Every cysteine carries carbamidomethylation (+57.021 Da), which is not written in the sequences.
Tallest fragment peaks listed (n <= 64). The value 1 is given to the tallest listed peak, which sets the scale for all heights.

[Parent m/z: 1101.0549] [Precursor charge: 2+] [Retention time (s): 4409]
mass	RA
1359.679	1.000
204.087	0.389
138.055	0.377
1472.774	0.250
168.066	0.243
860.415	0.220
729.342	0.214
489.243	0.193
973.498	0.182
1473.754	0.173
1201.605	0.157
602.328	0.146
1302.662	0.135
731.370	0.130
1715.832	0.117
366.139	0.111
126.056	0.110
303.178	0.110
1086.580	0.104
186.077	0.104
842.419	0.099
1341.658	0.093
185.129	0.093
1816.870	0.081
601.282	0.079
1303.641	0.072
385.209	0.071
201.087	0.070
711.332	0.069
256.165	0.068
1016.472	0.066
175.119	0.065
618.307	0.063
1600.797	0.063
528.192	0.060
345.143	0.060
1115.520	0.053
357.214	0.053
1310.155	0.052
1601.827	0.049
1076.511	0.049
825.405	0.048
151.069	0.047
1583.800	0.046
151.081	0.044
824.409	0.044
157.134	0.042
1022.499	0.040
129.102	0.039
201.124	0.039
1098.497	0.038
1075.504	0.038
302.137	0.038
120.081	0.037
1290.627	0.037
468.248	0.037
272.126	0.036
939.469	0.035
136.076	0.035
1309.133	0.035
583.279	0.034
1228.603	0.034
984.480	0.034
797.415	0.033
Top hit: IAAETDQIGTDIIEELGEQR
ID confidence: 99%
Lower-ranked matches: none
Elemental formula: C92H153N25O37; Calculated mass: 2200.0859 Da; Explained intensity: 64%; Backbone bonds with an ion: 17 of 19; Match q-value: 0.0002; Protein's organism: Danio rerio; Neutral mass: 2200.095 Da; Order not shown by the fragments: I1-A2, G17-E18
What each peak is: a2 (157.134) | y1 (175.119) | b2 (185.129) | AE internal (201.087) | b3 (256.165) | AAE internal (272.126) | AET internal (302.137) | y2 (303.178) | TDQ internal (345.143) | a4 (357.214) | b4 (385.209) | b5-H2O (468.248) | y4 (489.243) | b6-H2O (583.279) | b6 (601.282) | y5 (602.328) | b7-H2O (711.332) | b7 (729.342) | y6 (731.370) | b8-H2O (824.409) | b8-NH3 (825.405) | b8 (842.419) | y7 (860.415) | y8 (973.498) | y9 (1086.580) | b11-NH3 (1098.497) | b11 (1115.520) | y10 (1201.605) | b12 (1228.603) | y11 (1302.662) | y12-H2O (1341.658) | y12 (1359.679) | y13 (1472.774) | y14-NH3 (1583.800) | y14 (1600.797) | y15 (1715.832) | y16 (1816.870)

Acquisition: Source species: Danio rerio. Sample details: material: gastrointestinal tract. Peptides were produced with trypsin as the protease. The mass spectrometer used was Q Exactive HF, with HCD as the fragmentation method.